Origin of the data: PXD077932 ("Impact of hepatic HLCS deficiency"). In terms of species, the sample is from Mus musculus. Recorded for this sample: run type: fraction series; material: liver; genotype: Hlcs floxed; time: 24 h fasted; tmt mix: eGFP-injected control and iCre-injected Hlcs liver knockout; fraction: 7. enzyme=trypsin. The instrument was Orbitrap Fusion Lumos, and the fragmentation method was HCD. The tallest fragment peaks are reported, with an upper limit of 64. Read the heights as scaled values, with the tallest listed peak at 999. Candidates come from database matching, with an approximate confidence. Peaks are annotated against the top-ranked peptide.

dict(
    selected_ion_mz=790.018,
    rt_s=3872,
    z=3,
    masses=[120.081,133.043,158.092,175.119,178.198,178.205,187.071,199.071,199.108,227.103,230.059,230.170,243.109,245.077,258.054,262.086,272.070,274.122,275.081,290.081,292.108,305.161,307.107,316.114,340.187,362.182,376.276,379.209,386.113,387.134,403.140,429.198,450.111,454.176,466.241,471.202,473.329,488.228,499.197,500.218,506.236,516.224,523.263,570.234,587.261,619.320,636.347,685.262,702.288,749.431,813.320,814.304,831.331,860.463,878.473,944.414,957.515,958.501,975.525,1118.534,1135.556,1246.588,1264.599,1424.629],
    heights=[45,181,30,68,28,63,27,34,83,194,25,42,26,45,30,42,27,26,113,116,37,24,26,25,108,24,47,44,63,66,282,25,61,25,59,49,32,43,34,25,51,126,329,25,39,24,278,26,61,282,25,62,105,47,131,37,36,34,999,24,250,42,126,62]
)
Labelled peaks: y1+ +R (175.119), y3+ +GF (379.209), y4+ +S (466.241), y5+ +G (523.263), y6+ +L (636.347), y7+ +L (749.431), y8+ +E (878.473), y9+ +P (975.525), y10+ +C[Carbamidomethyl] (1135.556), y11+ +E (1264.599), y12+ +C[Carbamidomethyl] (1424.629), b2+ +C[Carbamidomethyl]N (275.081), b3+ +Q (403.140), b4+ +I (516.224), b5+ +A (587.261), b6+ +D (702.288), b7+ +E (831.331), b8+ +L (944.414), y1-NH3+ (158.092), y2-NH3+ (305.161), y3-NH3+ (362.182), y5-NH3+ (506.236), y6-NH3+ (619.320), y8-H2O+ (860.463), y9-H2O+ (957.515), y9-NH3+ (958.501), y10-NH3+ (1118.534), y11-H2O+ (1246.588), b2-NH3+ (258.054), b3-NH3+ (386.113), b4-NH3+ (499.197), b5-NH3+ (570.234), b6-NH3+ (685.262), b7-H2O+ (813.320), b7-NH3+ (814.304), a1+ (133.043), a4+ (488.228), int(AD) (187.071), int(PE-CO) (199.108), int(PE) (227.103), int(NQ) (243.109), int(DE) (245.077), int(C[Carbamidomethyl]E-CO) (262.086), int(C[Carbamidomethyl]E-H2O) (272.070), int(LC[Carbamidomethyl]) (274.122), int(C[Carbamidomethyl]E) (290.081), int(ADE) (316.114), int(PEL) (340.187), int(EC[Carbamidomethyl]P) (387.134), int(IADE) (429.198), int(C[Carbamidomethyl]EC[Carbamidomethyl]) (450.111), int(C[Carbamidomethyl]PEL) (500.218), F immonium (120.081)
Potential peptides:
1. C[Carbamidomethyl]NQIADELC[Carbamidomethyl]EC[Carbamidomethyl]PELLGSGFR | 99%
Calculated monoisotopic mass: 2367.0294 Da | Cleavages seen: 17 of 19 | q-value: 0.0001 | Species: Mus musculus | Stretches of unproven order: C1-N2, G18-F19